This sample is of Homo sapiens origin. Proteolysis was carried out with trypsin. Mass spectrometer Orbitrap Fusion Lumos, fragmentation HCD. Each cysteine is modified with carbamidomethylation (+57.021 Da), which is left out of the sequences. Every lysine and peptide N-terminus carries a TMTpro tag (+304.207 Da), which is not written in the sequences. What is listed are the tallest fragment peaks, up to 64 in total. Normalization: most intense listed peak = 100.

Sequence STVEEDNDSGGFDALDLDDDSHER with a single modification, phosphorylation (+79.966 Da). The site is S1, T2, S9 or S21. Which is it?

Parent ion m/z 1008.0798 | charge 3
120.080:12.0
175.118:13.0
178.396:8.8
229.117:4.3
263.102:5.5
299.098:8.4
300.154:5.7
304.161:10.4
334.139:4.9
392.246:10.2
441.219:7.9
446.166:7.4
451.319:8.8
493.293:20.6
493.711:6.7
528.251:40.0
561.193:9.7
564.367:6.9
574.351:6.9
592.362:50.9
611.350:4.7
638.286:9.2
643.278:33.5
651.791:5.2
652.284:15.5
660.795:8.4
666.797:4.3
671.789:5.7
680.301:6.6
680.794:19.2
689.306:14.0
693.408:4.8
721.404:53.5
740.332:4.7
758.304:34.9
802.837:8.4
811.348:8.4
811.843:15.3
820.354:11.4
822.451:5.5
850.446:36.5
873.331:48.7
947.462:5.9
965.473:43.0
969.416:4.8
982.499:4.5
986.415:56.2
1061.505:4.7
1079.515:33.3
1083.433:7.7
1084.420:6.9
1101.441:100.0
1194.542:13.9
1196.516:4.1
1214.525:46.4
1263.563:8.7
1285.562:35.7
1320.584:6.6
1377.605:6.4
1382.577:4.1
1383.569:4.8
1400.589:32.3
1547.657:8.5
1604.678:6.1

It sits on S9: STVEEDNDS(+79.97)GGFDALDLDDDSHER. There is a fit between b3 at 592.362, b4 at 721.404 and b6 at 965.473 and S9, and none between b3 at 592.362, b4 at 721.404 and b6 at 965.473 and T2. b3 at 592.362, b4 at 721.404 and b6 at 965.473: consistent with S9, not with S1. y7 at 873.331, y8 at 986.415 and y9 at 1101.441 can be matched with the modification on S9, but not with it on S21.

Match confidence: almost certain, 99%
Annotation: imm. F (120.08), y1 (175.12), int VE (229.12), int FD (263.10), int DAL (300.15), y2 (304.16), int FDA (334.14), b1 (392.25), y3 (441.22), b2 (493.29), y8^2+ (493.71), y4 (528.25), a3 (564.37), b3-H2O (574.35), b3 (592.36), y5 (643.28), a4 (693.41), b4 (721.40), y6 (758.30), y14^2+ (802.84), a5 (822.45), b5 (850.45), y7 (873.33), b6-H2O (947.46), b6 (965.47), y8 (986.42), b7-H2O (1061.51), b7 (1079.52), y9-H2O (1083.43), y9-NH3 (1084.42), y9 (1101.44), b8 (1194.54), y10-H2O (1196.52), y10 (1214.53), b9-H3PO4 (1263.56), y11 (1285.56), b10-H3PO4 (1320.58), b11-H3PO4 (1377.61), y12-H2O (1382.58), y12-NH3 (1383.57), y12 (1400.59), y13 (1547.66), y14 (1604.68)